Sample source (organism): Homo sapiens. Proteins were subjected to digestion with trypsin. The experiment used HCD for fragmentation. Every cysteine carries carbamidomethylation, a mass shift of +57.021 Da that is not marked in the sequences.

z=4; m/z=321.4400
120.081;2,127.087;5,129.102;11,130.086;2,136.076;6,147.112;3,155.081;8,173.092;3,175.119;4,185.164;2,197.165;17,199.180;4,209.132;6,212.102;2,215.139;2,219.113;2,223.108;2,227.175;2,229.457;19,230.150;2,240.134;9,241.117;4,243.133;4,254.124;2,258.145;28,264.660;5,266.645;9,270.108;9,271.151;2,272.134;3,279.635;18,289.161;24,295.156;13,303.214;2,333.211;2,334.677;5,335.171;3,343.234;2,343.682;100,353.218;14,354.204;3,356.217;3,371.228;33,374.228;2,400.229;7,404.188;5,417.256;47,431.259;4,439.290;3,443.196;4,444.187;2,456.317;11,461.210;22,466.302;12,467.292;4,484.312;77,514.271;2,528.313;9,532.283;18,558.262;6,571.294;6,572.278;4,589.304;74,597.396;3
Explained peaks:
* 147.112 = y1 +K
* 303.214 = y2 +R
* 417.256 = y3 +N
* 209.132 = y3(2+)
* 532.283 = y4 +N(deam)
* 266.645 = y4(2+)
* 589.304 = y5 +G
* 295.156 = y5(2+)
* 343.682 = y6(2+) +P
* 229.457 = y6(3+)
* 258.145 = b2 +KE
* 371.228 = b3 +L
* 484.312 = b4 +L
* 597.396 = b5 +L
* 129.102 = y1-18
* 130.086 = y1-17
* 514.271 = y4-18
* 572.278 = y5-17
* 335.171 = y6-17(2+)
* 240.134 = b2-18
* 241.117 = b2-17
* 353.218 = b3-18
* 354.204 = b3-17
* 466.302 = b4-18
* 230.150 = a2
* 343.234 = a3
* 456.317 = a4
* 127.087 = int(PG-28)
* 155.081 = int(PG)
* 199.180 = int(LL-28)
* 215.139 = int(EL-28)
* 227.175 = int(LL)
* 243.133 = int(EL)
* 270.108 = int(PGN(deam))
* 271.151 = int(NR)
* 356.217 = int(ELL)
* 443.196 = int(GN(deam)NR)
Top candidate: KELLLPGN(deam)NRK
Estimated probability: 90%
Elemental formula: C56H99N17O17
Error: -7.5 ppm
Share of listed intensity explained: 77%
Bonds covered: 9 of 10
From protein: Intercellular adhesion molecule 1 (ICAM1, P05362)
Protein positions: 67-77
Precursor neutral mass: 1281.731 Da
Residues the ladder does not order: K1-E2